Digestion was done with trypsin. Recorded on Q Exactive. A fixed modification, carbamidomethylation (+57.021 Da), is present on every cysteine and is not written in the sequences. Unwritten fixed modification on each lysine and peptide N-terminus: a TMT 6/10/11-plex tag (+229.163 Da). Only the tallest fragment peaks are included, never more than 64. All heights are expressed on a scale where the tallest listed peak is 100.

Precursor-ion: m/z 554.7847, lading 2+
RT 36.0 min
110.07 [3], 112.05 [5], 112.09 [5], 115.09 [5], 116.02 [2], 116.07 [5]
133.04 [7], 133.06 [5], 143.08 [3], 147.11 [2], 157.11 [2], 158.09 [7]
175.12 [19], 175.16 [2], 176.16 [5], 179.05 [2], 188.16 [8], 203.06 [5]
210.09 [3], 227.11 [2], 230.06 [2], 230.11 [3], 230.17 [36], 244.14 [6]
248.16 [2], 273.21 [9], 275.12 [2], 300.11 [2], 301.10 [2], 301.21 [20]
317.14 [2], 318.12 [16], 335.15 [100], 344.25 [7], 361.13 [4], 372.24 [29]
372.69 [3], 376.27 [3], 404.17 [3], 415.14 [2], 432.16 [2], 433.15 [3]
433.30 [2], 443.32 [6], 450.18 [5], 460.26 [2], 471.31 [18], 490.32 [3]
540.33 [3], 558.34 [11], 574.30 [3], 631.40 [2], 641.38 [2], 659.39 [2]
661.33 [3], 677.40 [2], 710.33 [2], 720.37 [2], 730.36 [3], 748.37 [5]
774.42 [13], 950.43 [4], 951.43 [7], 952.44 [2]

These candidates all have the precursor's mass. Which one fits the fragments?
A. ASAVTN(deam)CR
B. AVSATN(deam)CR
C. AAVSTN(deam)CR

It is C, AAVSTN(deam)CR.

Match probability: 99%
Fragment assignments:
112.09  Imm-R-NH3
133.04  Imm-C(cam)
157.11  y1-H2O
158.09  y1-NH3
175.12  y1
230.17  whole tag
273.21  a1
301.21  b1
317.14  y2-H2O
318.12  y2-NH3
335.15  y2
344.25  a2
372.24  b2
432.16  y3-H2O
433.15  y3-NH3
443.32  a3
450.18  y3
471.31  b3
540.33  b4-H2O
558.34  b4
631.40  a5
641.38  b5-H2O
659.39  b5
774.42  b6